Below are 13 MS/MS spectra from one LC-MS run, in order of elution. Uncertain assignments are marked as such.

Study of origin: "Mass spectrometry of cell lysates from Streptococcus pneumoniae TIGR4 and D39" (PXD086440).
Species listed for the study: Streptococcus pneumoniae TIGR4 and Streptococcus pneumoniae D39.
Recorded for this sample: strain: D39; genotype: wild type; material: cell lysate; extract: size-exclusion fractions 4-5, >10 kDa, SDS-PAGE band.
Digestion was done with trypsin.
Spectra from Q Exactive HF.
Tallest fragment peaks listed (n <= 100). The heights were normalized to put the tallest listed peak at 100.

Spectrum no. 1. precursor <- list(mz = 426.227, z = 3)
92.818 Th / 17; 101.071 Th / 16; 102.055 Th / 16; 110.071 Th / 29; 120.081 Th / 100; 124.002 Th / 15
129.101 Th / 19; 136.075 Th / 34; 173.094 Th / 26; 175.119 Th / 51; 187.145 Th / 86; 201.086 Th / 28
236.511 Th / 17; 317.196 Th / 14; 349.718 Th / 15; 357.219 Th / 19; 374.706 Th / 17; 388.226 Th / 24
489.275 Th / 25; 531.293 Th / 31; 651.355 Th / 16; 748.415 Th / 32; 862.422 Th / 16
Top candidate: TIAENPANYKR, high, 90%
Modifications: none | Molecular formula: C55H89N17O18 | Intensity explained: 38% | Bond coverage: 3 of 10 | Residues the ladder does not order: T1-N5, A7-K10
Identified fragments:
- a2, 187.145
- y1, 175.119
- immonium Y, 136.075
- y6, 748.415
- y6^2+, 374.706
- y5, 651.355
- immonium E, 102.055

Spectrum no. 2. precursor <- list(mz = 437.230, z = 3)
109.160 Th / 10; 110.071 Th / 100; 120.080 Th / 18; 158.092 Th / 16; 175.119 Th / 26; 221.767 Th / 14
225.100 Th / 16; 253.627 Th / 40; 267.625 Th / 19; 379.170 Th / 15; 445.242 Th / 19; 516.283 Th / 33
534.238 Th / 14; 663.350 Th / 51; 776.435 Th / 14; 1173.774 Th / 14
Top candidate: HSATHLFAQAAR, high, 90%
Modifications: none | Molecular formula: C57H88N20O16 | Intensity explained: 81% | Bond coverage: 6 of 11 | Residues the ladder does not order: H1-S2, A3-H5, Q9-A11
Identified fragments:
- immonium H, 110.071
- y6, 663.350
- y5, 516.283
- y1, 175.119
- b5^2+, 267.625
- y4, 445.242
- immonium F, 120.080
- b2, 225.100
- y1-NH3, 158.092
- b4-H2O, 379.170
- b5, 534.238
- y7, 776.435

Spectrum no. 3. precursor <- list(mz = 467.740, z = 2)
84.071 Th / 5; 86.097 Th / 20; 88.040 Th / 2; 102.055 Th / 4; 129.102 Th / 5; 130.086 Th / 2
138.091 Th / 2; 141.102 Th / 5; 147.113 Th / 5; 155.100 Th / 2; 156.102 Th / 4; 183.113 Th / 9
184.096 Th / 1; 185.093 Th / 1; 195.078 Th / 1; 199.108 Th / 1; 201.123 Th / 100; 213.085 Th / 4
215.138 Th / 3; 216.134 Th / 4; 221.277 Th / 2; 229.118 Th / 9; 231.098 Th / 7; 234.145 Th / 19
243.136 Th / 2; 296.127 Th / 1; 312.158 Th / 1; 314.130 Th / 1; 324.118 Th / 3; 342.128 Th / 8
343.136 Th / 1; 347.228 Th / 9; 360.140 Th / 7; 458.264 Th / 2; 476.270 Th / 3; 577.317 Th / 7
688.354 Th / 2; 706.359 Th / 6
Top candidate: DLETEISK, very high, 99%
Modifications: none | Molecular formula: C39H67N9O17 | Intensity explained: 85% | Bond coverage: 6 of 7 | Residues the ladder does not order: D1-L2
Identified fragments:
- a2, 201.123
- immonium L/I, 86.097
- y2, 234.145
- b2, 229.118
- y3, 347.228
- int. ETE-H2O, 342.128
- int. ETE, 360.140
- y5, 577.317
- int. ET, 231.098
- y6, 706.359
- y1, 147.113
- y1-H2O, 129.102
- y2-H2O, 216.134
- int. ET-H2O, 213.085
- immonium E, 102.055
- int. LE-CO, 215.138
- y4, 476.270
- y6-H2O, 688.354
- y1-NH3, 130.086
- a1, 88.040
- y4-H2O, 458.264
- int. LE, 243.136

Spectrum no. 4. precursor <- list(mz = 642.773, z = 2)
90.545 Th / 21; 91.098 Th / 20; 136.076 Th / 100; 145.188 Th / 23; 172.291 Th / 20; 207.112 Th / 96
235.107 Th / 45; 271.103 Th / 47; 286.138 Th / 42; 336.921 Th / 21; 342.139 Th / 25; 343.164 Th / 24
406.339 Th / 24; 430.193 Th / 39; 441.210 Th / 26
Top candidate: AYEYSTEVAHD, high, 90%
Modifications: none | Molecular formula: C56H77N13O22 | Intensity explained: 59% | Bond coverage: 4 of 10 | Residues the ladder does not order: A1-Y2, E3-E7, H10-D11
Identified fragments:
- immonium Y, 136.076
- a2, 207.112
- y2, 271.103
- b2, 235.107
- y4, 441.210
- y3, 342.139

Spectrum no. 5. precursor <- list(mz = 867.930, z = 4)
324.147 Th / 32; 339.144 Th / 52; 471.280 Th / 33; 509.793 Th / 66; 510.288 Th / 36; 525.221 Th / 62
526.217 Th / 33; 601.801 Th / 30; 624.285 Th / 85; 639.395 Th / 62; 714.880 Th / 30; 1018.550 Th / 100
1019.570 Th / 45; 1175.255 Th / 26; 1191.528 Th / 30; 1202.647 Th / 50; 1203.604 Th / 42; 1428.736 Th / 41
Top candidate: SNHWVPDSRPEQPSPQPTPEPSPGPQPAPNLK, low, 60%; or something unlisted, low, 40%
Identified fragments:
- y10, 1018.550
- b5, 624.285
- y10^2+, 509.793
- b4, 525.221
- b3, 339.144
- y12, 1202.647
- y14, 1428.736
- int. HW, 324.147
- y14^2+, 714.880

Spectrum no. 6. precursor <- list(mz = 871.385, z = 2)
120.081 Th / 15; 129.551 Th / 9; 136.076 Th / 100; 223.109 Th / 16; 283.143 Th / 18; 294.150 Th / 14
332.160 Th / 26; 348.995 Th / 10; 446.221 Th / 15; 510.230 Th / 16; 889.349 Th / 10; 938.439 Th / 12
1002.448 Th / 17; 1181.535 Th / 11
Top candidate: VSYFNELDTYSEM[Oxidation]K, high, 90%
Modifications: oxidation on M13 | Molecular formula: C77H112N16O28S | Intensity explained: 77% | Bond coverage: 4 of 13 | Residues the ladder does not order: V1-E6, D8-Y10, S11-E12, M13-K14
Identified fragments:
- immonium Y, 136.076
- b3-H2O, 332.160
- y8, 1002.448
- y4, 510.230
- immonium F, 120.081
- y4-CH4SO, 446.221
- y2, 294.150
- y10-CH4SO, 1181.535
- y7, 889.349

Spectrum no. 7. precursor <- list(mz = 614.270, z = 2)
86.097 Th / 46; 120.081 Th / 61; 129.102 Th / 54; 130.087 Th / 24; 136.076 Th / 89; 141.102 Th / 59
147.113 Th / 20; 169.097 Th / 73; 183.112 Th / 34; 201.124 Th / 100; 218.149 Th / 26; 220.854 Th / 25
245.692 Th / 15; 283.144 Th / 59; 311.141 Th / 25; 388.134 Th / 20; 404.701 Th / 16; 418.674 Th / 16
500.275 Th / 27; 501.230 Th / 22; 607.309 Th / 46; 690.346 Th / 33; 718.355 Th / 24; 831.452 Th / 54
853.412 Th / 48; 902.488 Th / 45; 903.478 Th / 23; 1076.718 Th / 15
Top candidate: FYYM[Oxidation]GPMFR, high, 90%
Modifications: oxidation on M4 | Molecular formula: C59H78N12O13S2 | Intensity explained: 26% | Bond coverage: 2 of 8 | Residues the ladder does not order: F1-Y2, Y3-M4, G5-R9
Identified fragments:
- immonium Y, 136.076
- immonium F, 120.081
- a2, 283.144
- y5, 607.309
- b2, 311.141

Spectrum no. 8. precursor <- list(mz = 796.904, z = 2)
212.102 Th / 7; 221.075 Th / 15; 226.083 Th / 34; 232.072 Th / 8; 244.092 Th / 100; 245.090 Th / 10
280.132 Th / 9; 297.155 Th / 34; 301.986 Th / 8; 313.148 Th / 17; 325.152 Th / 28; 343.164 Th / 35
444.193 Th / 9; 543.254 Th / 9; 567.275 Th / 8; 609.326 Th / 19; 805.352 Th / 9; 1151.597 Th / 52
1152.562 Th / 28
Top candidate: ENVVPNTMVFDSIK, high, 90%
Modifications: none | Molecular formula: C70H113N17O23S | Intensity explained: 68% | Bond coverage: 4 of 13 | Residues the ladder does not order: E1-N2, P5-V9, F10-K14
Identified fragments:
- b2, 244.092
- y10, 1151.597
- b3, 343.164
- b2-H2O, 226.083
- b3-H2O, 325.152
- y5, 609.326
- int. PNT, 313.148
- int. PNTM, 444.193
- int. PN, 212.102

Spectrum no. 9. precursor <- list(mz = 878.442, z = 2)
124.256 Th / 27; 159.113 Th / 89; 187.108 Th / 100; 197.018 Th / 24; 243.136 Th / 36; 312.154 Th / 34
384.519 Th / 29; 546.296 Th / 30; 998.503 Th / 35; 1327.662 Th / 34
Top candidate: SVIESIESHLDGDLNK, high, 90%
Modifications: none | Molecular formula: C74H122N20O29 | Intensity explained: 74% | Bond coverage: 4 of 15 | Residues the ladder does not order: S1-V2, I3-E4, S5-E7, S8-D11, G12-K16
Identified fragments:
- b2, 187.108
- a2, 159.113
- int. IE, 243.136
- y9, 998.503
- y12, 1327.662
- y5, 546.296

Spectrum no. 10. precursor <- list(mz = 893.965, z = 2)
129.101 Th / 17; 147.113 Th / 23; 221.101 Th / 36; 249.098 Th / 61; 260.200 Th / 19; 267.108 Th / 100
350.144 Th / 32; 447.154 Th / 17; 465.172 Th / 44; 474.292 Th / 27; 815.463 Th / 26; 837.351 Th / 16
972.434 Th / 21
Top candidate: EHTDLNYVLIDDVIK, high, 90%
Modifications: none | Molecular formula: C80H127N19O27 | Intensity explained: 78% | Bond coverage: 5 of 14 | Residues the ladder does not order: E1-H2, T3-V8, L9-D11, D12-V13
Identified fragments:
- b2, 267.108
- b2-H2O, 249.098
- b4-H2O, 465.172
- b3-H2O, 350.144
- y4, 474.292
- y1, 147.113
- b8, 972.434
- y2, 260.200
- y1-H2O, 129.101

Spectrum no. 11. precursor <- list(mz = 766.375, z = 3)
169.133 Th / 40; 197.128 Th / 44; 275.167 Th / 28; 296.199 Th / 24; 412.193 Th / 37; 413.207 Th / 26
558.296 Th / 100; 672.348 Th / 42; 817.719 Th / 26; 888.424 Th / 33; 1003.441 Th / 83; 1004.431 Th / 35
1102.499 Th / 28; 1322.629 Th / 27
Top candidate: ASSTVSFPVVGYVDSENPWQK, high, 90%
Modifications: none | Molecular formula: C104H153N25O34 | Intensity explained: 76% | Bond coverage: 6 of 20 | Residues the ladder does not order: A1-Y12, S15-E16, P18-W19, Q20-K21
Identified fragments:
- y4, 558.296
- y8, 1003.441
- int. PV, 197.128
- y5, 672.348
- int. PV-CO, 169.133
- int. PWQ, 412.193
- y7, 888.424
- y9, 1102.499
- y2, 275.167

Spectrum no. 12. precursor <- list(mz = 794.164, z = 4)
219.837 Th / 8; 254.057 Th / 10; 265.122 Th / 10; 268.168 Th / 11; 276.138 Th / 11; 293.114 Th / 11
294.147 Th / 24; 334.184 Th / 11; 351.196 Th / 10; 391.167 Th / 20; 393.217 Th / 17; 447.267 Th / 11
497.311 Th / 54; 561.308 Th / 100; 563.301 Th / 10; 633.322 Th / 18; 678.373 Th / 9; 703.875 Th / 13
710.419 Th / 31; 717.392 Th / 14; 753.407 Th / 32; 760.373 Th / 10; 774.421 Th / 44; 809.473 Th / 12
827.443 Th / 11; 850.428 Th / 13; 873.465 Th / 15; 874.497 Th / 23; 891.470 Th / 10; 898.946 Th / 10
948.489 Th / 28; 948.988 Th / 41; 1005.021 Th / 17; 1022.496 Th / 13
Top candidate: VPHLADLKPSGQYVFQDLYEVGGVPAVM[Oxidation]K, high, 90%
Modifications: oxidation on M28 | Molecular formula: C146H225N35O42S | Intensity explained: 67% | Bond coverage: 11 of 28 | Residues the ladder does not order: V1-H3, A5-Y13, F15-D17, Y19-V21, G23-V24, P25-A26, M28-K29
Identified fragments:
- y5, 561.308
- y5-CH4SO, 497.311
- y8, 774.421
- b17^2+ M+1, 948.988
- b14^2+, 753.407
- y8-CH4SO, 710.419
- b17^2+, 948.489
- y2, 294.147
- y3, 393.217
- b18^2+, 1005.021
- y7, 717.392
- b13^2+, 703.875
- int. YE, 293.114
- y2-H2O, 276.138
- b3, 334.184
- b4, 447.267

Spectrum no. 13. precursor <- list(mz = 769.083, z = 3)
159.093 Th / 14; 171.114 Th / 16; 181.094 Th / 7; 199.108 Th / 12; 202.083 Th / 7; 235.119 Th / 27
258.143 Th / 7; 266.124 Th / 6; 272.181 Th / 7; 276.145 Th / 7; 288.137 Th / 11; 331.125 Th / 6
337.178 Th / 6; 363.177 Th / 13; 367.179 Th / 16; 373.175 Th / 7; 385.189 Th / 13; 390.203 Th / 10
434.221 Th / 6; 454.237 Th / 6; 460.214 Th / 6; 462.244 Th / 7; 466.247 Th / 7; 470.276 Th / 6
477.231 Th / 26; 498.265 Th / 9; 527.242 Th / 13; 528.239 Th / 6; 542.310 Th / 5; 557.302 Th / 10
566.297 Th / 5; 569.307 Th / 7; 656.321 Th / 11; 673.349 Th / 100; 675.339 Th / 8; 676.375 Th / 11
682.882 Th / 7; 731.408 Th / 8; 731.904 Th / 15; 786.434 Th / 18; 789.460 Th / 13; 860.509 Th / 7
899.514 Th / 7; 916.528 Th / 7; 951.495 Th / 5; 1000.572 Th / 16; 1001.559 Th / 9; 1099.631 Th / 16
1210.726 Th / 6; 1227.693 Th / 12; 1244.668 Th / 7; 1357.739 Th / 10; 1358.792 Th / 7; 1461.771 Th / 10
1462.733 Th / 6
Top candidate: GAFPTWLAPHQVTLIPVSNEK, very high, 99%
Modifications: none | Molecular formula: C108H165N27O29 | Intensity explained: 71% | Bond coverage: 10 of 20 | Residues the ladder does not order: G1-A8, P16-V17, N19-K21
Identified fragments:
- y6, 673.349
- int. PH, 235.119
- y4, 477.231
- y7, 786.434
- y9, 1000.572
- y10, 1099.631
- int. PT-CO, 171.114
- int. PTW-H2O, 367.179
- y13^2+ M+1, 731.904
- immonium W, 159.093
- int. PVSNE, 527.242
- int. PHQ, 363.177
- int. PTW, 385.189
- y11, 1227.693
- int. PT, 199.108
- int. TW, 288.137
- int. PHQVTL, 676.375
- y6-NH3, 656.321
- y3, 390.203
- y13^2+, 731.408
- int. SN, 202.083
- int. PHQV, 462.244
- y8, 899.514
- int. PTWLA, 569.307
- y12^2+, 682.882
- y2-H2O, 258.143
- y3-NH3, 373.175
- int. SNE, 331.125
- int. HQ, 266.124
- y6^2+, 337.178